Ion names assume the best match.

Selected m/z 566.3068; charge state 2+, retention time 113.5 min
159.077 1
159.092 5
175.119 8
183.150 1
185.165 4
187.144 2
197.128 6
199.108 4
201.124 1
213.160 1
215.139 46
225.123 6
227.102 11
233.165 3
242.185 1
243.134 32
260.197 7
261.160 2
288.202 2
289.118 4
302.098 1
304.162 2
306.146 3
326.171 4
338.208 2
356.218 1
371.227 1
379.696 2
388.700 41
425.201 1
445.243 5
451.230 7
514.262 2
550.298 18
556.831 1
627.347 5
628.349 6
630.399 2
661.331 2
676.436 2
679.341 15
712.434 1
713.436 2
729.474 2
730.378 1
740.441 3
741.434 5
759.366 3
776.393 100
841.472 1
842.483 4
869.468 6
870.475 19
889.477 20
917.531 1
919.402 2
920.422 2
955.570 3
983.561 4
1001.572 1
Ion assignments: 175.12 is y1, 304.16 is y2, 451.23 is y3, 550.30 is y4, 679.34 is y5, 776.39 is y6, 388.70 is y6^2+, 889.48 is y7, 445.24 is y7^2+, 243.13 is b2, 356.22 is b3, 661.33 is y5-H2O, 759.37 is y6-NH3, 379.70 is y6-H2O^2+, 225.12 is b2-H2O, 338.21 is b3-H2O, 215.14 is a2, 199.11 is internal-PE-CO, 227.10 is internal-PE, 326.17 is internal-PEV
Peptide matches:
1) EILPEVFER | 0.99
Modifications: none
Calculated monoisotopic mass: 1130.5972 Da
Precursor mass error: +1.7 ppm
Explained intensity: 73%
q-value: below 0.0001
Species: Aquifex aeolicus
Neutral mass: 1130.599 Da
Residues whose order the peaks leave open: E1-I2

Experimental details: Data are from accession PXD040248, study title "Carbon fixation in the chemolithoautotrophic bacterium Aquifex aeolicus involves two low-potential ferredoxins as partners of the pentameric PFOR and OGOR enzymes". In terms of species, the sample is from Aquifex aeolicus. Digestion: trypsin. Acquisition details: instrument Q Exactive, fragmentation HCD.